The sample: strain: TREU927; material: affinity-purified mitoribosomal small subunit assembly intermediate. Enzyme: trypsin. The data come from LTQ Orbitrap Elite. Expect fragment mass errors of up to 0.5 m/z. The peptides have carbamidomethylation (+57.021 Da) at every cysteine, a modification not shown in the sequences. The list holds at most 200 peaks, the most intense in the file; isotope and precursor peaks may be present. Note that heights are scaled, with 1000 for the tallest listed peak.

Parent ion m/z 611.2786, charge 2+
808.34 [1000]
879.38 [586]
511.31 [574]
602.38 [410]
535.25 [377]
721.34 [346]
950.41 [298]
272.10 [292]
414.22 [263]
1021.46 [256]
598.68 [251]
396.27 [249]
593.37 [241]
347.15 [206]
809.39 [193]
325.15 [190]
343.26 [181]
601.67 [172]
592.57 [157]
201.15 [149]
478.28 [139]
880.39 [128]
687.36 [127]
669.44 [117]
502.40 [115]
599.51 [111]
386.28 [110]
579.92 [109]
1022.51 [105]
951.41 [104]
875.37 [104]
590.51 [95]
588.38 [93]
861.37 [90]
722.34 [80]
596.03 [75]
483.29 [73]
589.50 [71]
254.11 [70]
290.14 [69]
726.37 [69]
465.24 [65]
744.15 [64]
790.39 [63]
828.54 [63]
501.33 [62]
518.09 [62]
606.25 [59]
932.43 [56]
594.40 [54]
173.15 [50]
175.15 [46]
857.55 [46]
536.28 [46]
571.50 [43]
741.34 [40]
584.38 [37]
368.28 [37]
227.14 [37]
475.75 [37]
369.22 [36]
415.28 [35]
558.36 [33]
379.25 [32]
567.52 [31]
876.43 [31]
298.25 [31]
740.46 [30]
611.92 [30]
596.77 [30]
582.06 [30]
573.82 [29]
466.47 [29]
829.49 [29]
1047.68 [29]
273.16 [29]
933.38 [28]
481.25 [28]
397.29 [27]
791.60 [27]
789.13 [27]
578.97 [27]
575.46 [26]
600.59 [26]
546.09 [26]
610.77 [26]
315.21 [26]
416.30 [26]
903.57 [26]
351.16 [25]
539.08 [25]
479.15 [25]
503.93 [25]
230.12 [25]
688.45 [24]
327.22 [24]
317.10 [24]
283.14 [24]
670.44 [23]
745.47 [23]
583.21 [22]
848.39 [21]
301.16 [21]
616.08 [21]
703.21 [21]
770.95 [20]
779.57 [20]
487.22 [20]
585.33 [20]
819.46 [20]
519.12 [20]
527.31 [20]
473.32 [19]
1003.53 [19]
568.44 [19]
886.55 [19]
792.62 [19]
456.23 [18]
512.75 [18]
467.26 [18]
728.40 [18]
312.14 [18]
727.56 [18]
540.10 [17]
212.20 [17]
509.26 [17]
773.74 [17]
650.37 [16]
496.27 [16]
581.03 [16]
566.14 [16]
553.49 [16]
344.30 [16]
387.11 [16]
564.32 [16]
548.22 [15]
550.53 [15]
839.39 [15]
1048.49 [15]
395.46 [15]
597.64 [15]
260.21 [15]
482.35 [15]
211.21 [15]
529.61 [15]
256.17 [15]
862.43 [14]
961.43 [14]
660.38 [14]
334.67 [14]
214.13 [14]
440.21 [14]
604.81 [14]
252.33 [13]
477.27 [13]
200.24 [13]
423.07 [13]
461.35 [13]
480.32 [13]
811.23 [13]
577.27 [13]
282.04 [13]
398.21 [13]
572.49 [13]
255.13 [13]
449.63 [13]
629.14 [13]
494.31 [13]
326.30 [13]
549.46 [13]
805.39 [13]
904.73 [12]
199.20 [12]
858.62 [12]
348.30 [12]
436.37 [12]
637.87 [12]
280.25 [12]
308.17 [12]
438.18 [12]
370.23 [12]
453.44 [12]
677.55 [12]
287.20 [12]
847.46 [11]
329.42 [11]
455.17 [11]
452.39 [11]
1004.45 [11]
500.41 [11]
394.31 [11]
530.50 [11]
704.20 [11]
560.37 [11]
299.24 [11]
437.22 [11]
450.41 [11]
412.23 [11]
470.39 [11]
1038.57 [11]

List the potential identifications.
SLAAASDAGMGDR
Estimated probability: 0.99
Runners-up: n/a

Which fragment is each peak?
173.15 = a2; 175.15 = y1; 201.15 = b2; 254.11 = b3-H2O; 272.10 = b3; 290.14 = y2; 315.21 = a4; 325.15 = b4-H2O; 343.26 = b4; 347.15 = y3; 386.28 = a5; 396.27 = b5-H2O; 397.29 = b5-H2O isotope; 414.22 = b5; 415.28 = b5 isotope; 478.28 = y4; 479.15 = y4 isotope; 483.29 = b6-H2O; 501.33 = b6; 502.40 = y11-H2O 2+; 511.31 = y11 2+; 535.25 = y5; 536.28 = y5 isotope; 602.38 = precursor-H2O 2+; 606.25 = y6; 687.36 = b8; 688.45 = b8 isotope; 721.34 = y7; 722.34 = y7 isotope; 726.37 = b9-H2O; 727.56 = b9-H2O isotope; 790.39 = y8-H2O; 808.34 = y8; 809.39 = y8 isotope; 861.37 = y9-H2O; 862.43 = y9-H2O isotope; 875.37 = b10; 876.43 = b10 isotope; 879.38 = y9; 880.39 = y9 isotope; 950.41 = y10; 951.41 = y10 isotope; 1021.46 = y11; 1022.51 = y11 isotope